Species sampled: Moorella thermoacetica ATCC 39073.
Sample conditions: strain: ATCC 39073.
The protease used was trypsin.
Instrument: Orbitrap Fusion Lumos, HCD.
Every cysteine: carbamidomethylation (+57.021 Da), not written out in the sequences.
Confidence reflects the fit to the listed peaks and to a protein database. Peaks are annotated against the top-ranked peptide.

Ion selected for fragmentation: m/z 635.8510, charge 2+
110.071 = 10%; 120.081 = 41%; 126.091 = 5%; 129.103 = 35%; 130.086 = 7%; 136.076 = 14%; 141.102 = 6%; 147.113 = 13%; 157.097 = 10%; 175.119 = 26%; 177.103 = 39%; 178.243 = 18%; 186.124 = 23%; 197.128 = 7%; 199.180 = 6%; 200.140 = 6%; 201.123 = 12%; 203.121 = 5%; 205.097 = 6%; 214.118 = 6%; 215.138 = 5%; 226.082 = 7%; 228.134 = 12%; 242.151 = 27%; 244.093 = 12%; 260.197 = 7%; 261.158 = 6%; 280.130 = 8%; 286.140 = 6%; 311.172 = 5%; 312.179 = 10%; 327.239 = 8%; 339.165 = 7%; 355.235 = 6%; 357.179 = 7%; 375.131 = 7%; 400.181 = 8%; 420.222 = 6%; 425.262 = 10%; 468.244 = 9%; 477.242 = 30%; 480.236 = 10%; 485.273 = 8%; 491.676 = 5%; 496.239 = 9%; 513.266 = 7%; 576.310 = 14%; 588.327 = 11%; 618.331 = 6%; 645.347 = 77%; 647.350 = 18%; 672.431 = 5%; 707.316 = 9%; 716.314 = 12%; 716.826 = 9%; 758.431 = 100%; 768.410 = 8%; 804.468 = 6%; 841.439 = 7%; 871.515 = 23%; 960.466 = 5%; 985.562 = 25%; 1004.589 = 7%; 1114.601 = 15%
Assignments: 175.119 [y1] | 312.179 [y2] | 425.262 [y3] | 588.327 [y4] | 645.347 [y5] | 758.431 [y6] | 871.515 [y7] | 985.562 [y8] | 1114.601 [y9] | 157.097 [b2] | 286.140 [b3] | 400.181 [b4] | 513.266 [b5] | 496.239 [b5-NH3] | 129.103 [a2] | 485.273 [a5] | 200.140 [int(NI-CO)] | 226.082 [int(EN-H2O)] | 228.134 [int(NI)] | 244.093 [int(EN)] | 339.165 [int(ENI-H2O)] | 357.179 [int(ENI)] | 110.071 [Imm-H] | 136.076 [Imm-Y]
Best candidate: GVENIIGYLHR, 0.99
PTMs: none
Formula: C57H91N17O16
Error: +3.5 ppm
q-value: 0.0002